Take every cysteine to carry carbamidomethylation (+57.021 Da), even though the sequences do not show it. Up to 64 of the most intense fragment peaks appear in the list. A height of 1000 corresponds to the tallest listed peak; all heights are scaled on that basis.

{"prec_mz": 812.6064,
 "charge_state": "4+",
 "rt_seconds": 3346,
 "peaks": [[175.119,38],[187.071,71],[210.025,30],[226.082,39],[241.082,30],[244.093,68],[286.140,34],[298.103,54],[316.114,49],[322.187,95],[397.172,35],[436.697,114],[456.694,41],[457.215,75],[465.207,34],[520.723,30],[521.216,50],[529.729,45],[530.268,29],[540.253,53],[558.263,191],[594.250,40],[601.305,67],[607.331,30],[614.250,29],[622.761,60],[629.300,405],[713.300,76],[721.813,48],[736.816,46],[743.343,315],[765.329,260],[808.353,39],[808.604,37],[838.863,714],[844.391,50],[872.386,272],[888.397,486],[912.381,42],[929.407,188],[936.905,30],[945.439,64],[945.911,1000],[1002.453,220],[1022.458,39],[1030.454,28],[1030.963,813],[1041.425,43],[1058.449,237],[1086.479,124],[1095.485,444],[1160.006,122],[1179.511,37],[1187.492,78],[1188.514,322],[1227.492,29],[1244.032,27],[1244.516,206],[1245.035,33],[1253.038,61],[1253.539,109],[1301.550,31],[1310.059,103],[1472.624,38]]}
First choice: REGNTANEGEEGLDVFSW(+31.99)TEEEEREFR
Match confidence: 80%
Neutral mass: 3246.396 Da
Explained peaks:
- y14^2, 945.91
- y16^2, 1030.96
- y12^2, 838.86
- y13^2, 888.40
- y17^2, 1095.49
- b6, 629.30
- y19^2, 1188.51
- b7, 743.34
- b8, 872.39
- y11^2, 765.33
- b10, 1058.45
- y15^2, 1002.45
- b12, 1244.52
- b5, 558.26
- b9, 929.41
- y17-H2O^2, 1086.48
- y18^2, 1160.01
- b8^2, 436.70
- y20^2 isotope, 1253.54
- y21^2, 1310.06
- y2, 322.19
- b11, 1187.49
- y10-NH3^2, 713.30
- b4, 457.22
- int(EG), 187.07
- int(NE), 244.09
- a6, 601.31
- y20^2, 1253.04
- b12^2, 622.76
- int(EGE-H2O), 298.10
- b5-H2O, 540.25
- a8, 844.39
- b10-NH3^2, 521.22
- int(EGE), 316.11
- y10^2, 721.81
- b14^2, 736.82
- b10^2, 529.73
- b10-NH3, 1041.43
- b9-NH3, 912.38
- b9-NH3^2, 456.69
- b11^2, 594.25
- y16-NH3^2, 1022.46
- int(NE-H2O), 226.08
- prec-NH3^4, 808.35
- y1, 175.12
- b14, 1472.62
- y19-H2O^2, 1179.51
- prec-NH3^4 isotope, 808.60
- int(GLD), 286.14
- b9^2, 465.21
- y21-NH3^2, 1301.55
- b10-H2O^2, 520.72
- y14-H2O^2, 936.91
- y4, 607.33
- b12-NH3^2, 614.25
- a5, 530.27
- b12-NH3, 1227.49
- a10, 1030.45
- y20-H2O^2, 1244.03

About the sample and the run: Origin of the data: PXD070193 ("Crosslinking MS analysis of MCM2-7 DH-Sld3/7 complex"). The specimen is from Saccharomyces cerevisiae. Digestion: trypsin. The mass spectrometer was Orbitrap Fusion Lumos.